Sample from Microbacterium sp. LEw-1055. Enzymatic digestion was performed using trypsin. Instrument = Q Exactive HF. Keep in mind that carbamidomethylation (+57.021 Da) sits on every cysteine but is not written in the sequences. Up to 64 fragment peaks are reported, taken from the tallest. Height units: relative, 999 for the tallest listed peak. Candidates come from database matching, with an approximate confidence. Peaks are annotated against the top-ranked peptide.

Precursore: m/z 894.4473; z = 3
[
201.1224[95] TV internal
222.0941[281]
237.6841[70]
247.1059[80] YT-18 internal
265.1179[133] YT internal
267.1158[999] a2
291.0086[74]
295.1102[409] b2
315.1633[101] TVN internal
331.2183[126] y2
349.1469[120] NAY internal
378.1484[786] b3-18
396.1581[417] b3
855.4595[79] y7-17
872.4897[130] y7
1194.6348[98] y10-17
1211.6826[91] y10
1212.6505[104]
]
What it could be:
- MYTVNAYAAPSATEPLEPTTIERR (prob. 60%)
- other (prob. 40%)
Precursor neutral mass: 2680.320 Da